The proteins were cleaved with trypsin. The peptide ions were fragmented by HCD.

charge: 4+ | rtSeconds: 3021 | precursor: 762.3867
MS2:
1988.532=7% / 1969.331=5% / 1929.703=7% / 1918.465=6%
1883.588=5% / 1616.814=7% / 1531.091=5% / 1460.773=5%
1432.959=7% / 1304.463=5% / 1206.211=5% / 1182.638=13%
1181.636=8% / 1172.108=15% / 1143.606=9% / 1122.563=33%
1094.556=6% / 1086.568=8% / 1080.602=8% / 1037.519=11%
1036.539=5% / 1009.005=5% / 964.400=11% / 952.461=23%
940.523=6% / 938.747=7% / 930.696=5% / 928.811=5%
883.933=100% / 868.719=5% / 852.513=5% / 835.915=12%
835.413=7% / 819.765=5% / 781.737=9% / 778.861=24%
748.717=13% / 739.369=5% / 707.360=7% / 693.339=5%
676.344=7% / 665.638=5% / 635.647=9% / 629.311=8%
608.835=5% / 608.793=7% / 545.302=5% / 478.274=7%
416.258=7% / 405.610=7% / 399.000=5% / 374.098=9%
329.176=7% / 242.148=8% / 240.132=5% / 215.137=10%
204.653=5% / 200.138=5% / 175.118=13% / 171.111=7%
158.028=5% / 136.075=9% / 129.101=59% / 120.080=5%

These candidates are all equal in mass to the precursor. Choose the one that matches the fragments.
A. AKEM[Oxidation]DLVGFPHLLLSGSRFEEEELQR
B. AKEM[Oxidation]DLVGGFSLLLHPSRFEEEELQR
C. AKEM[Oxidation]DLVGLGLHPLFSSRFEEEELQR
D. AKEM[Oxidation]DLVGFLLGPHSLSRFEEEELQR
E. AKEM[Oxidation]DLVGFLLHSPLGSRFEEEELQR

Final answer: C, AKEM[Oxidation]DLVGLGLHPLFSSRFEEEELQR. Number of matched b and y ions: 9 for A, 11 for B, 16 for C, 9 for D and 9 for E.

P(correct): 99%
Assignments:
  175.118 y1
  416.258 y3
  545.302 y4
  778.861 y12^2+
  835.413 y13^2+
  883.933 y14^2+
  952.461 y15^2+
  1009.005 y16^2+
  1037.519 y17^2+
  1172.108 y20^2+
  781.737 y20^3+
  200.138 b2
  329.176 b3
  1143.606 b11
  1122.563 b20^2+
  748.717 b20^3+
  171.111 internal-GL
  242.148 internal-LQ
  120.080 immonium F
  835.915 y13^2+ isotope